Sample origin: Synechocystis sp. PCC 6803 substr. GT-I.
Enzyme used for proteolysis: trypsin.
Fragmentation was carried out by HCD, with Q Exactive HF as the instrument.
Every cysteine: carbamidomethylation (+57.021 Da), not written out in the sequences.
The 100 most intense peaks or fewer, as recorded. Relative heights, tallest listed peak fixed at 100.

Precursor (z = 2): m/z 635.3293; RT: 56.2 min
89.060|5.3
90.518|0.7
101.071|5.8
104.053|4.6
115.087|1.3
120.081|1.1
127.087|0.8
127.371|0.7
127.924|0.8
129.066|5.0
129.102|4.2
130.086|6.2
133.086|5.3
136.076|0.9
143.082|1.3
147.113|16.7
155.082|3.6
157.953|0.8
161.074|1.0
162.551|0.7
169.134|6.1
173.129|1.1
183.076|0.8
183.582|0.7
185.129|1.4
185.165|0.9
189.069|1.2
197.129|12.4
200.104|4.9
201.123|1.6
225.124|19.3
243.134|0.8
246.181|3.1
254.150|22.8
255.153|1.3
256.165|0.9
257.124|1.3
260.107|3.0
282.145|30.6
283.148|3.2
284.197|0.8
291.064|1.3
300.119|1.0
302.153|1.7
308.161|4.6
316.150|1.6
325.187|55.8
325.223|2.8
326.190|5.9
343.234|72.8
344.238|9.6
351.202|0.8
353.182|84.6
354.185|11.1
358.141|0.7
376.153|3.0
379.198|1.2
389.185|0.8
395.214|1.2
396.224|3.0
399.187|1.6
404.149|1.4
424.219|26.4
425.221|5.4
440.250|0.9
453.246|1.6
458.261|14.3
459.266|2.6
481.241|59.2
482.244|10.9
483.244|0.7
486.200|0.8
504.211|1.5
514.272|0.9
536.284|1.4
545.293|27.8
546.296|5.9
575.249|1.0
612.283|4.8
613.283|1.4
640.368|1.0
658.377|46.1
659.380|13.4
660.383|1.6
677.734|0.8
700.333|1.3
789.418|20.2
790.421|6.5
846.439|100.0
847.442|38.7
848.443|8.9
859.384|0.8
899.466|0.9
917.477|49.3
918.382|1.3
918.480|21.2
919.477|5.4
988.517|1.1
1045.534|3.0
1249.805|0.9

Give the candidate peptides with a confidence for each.
[-17.0265]-QLGAAGMLSDPVK, probability 99%

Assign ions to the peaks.
* 101.07 = Imm-Q
* 104.05 = Imm-M
* 115.09 = int AA-CO
* 129.07 = int GA
* 129.10 = y1-H2O+
* 130.09 = y1-NH3+
* 143.08 = int AA
* 147.11 = y1+
* 161.07 = int GM-CO
* 173.13 = int LS-CO
* 189.07 = int GM
* 197.13 = a2+
* 200.10 = int GAA
* 201.12 = int LS
* 225.12 = b2+
* 246.18 = y2+
* 254.15 = a3+
* 255.15 = a3+ iso1
* 257.12 = int GAAG
* 260.11 = int AGM
* 282.15 = b3+
* 283.15 = b3+ iso1
* 300.12 = int SDP
* 302.15 = int GML
* 316.15 = int LSD
* 325.19 = a4+
* 325.22 = y3-H2O+
* 326.19 = a4+ iso1
* 343.23 = y3+
* 344.24 = y3+ iso1
* 353.18 = b4+
* 354.19 = b4+ iso1
* 389.19 = int GMLS
* 395.21 = y7++
* 396.22 = a5+
* 399.19 = int SDPV
* 424.22 = b5+
* 425.22 = b5+ iso1
* 440.25 = y4-H2O+
* 453.25 = a6+
* 458.26 = y4+
* 459.27 = y4+ iso1
* 481.24 = b6+
* 482.24 = b6+ iso1
* 483.24 = b6+ iso2
* 545.29 = y5+
* 546.30 = y5+ iso1
* 612.28 = b7+
* 613.28 = b7+ iso1
* 640.37 = y6-H2O+
* 658.38 = y6+
* 659.38 = y6+ iso1
* 660.38 = y6+ iso2
* 789.42 = y7+
* 790.42 = y7+ iso1
* 846.44 = y8+
* 847.44 = y8+ iso1
* 848.44 = y8+ iso2
* 899.47 = y9-H2O+
* 917.48 = y9+
* 918.48 = y9+ iso1
* 919.48 = y9+ iso2
* 988.52 = y10+
* 1045.53 = y11+

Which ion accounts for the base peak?
The annotation at m/z 846.439 is y8+, which stands for the last 8 residues (GMLSDPVK), charge 1+.